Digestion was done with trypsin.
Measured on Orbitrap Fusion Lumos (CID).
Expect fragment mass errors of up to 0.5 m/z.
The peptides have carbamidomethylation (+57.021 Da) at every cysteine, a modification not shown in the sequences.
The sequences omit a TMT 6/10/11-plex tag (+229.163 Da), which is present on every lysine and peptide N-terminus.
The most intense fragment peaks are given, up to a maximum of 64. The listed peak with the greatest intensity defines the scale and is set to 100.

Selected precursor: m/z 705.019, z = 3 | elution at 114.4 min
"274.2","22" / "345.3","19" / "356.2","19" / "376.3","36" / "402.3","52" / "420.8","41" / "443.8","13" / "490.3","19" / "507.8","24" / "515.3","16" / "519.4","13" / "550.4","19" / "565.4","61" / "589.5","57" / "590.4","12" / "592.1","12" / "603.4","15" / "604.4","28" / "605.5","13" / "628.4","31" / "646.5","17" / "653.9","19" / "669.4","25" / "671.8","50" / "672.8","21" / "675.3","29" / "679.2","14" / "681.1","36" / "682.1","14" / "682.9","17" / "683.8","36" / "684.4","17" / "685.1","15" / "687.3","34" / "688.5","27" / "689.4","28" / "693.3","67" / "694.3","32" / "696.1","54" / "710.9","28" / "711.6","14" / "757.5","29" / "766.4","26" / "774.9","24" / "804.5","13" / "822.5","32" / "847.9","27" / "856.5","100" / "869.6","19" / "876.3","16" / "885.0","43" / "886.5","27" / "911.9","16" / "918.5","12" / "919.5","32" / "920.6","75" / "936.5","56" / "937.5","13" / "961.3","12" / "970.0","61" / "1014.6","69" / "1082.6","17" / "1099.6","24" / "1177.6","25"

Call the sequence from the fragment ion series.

The neutral mass is 2112.035 Da for the 3+ precursor at m/z 705.019.

y series read C-terminus first; origin at water plus a proton (19.018):
y2 274.2: +255.2 = possibly R + V
y3 345.3: +71.1 = A
y4 402.3: +57.0 = G
y5 565.4: +163.1 = Y
y6 693.3: +127.9 = Q
y7 822.5: +129.2 = E
y8 936.5: +114.0 = N
y9 1099.6: +163.1 = Y
The last y ion falls 1013.4 short of MH+, which corresponds to an unresolved gap

b series, N-terminal residue first, counted from a proton (1.007):
b(n) 515.3: +514.3 = possibly E + R, or V + W, after taking off the terminal +229.16
b(n) 628.4: +113.1 = L/I
b(n) 757.5: +129.1 = a gap consistent with E
b(n) 886.5: +129.0 = E
b(n) 1014.6: +128.1 = Q
b(n) 1177.6: +163.0 = Y

What the steps support is <514.3>L<129.1>EQYNEQYGA<255.2>; they leave the rest open. L = Leu or Ile.

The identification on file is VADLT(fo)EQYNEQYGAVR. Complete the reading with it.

(tmt)-VAD accounts for the 514.3 gap (calc. 514.295).
T(fo) accounts for the 129.1 gap (calc. 129.043).
VR accounts for the 255.2 gap (calc. 255.170).
Its calculated mass is 2112.033 Da, and the precursor gives 2112.035.

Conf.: fairly high
Peaks accounted for: 274.2 is y2 | 345.3 is y3 | 402.3 is y4 | 515.3 is b3 | 550.4 is y9++ | 565.4 is y5 | 589.5 is b8++ | 628.4 is b4 | 646.5 is b9++ | 679.2 is y11++ | 693.3 is y6 | 694.3 is y6 isotope | 710.9 is b10++ | 757.5 is b5 | 774.9 is b11++ | 804.5 is y7-H2O | 822.5 is y7 | 856.5 is b12++ | 885.0 is b13++ | 886.5 is b6 | 918.5 is y8-H2O | 920.6 is b14++ | 936.5 is y8 | 937.5 is y8 isotope | 970.0 is b15++ | 1014.6 is b7 | 1082.6 is y9-NH3 | 1099.6 is y9 | 1177.6 is b8